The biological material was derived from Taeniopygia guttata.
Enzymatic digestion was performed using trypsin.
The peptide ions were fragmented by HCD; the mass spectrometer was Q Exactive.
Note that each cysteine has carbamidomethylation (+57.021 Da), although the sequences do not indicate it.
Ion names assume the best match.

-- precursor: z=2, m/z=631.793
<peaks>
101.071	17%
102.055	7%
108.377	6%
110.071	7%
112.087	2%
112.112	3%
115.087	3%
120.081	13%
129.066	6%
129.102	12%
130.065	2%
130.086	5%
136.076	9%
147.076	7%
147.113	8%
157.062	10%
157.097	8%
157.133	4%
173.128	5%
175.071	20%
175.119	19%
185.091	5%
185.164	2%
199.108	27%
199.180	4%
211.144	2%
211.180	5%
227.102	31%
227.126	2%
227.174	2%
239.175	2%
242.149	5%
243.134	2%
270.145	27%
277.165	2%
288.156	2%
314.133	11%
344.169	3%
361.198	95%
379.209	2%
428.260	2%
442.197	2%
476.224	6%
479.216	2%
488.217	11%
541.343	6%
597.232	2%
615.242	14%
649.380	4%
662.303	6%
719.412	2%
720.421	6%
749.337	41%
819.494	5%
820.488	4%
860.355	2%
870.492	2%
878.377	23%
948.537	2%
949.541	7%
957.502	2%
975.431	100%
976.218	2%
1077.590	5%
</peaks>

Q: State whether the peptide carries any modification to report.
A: No modification to report.

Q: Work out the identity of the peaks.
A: {"175.119": "y1", "361.198": "y2", "476.224": "y3", "662.303": "y4", "749.337": "y5", "878.377": "y6", "975.431": "y7", "488.217": "y7^2+", "175.071": "b2", "288.156": "b3", "344.169": "y2-NH3", "479.216": "y7-H2O^2+", "157.062": "b2-H2O", "270.145": "b3-H2O", "147.076": "a2", "199.108": "int. PE-CO", "211.144": "int. LP", "227.102": "int. PE", "314.133": "int. PES", "615.242": "int. PESWD", "102.055": "immonium E", "112.087": "immonium R-NH3"}

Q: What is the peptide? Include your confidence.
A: SSLPESWDWR (firm, 99%)

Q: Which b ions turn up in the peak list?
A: b2 and b3.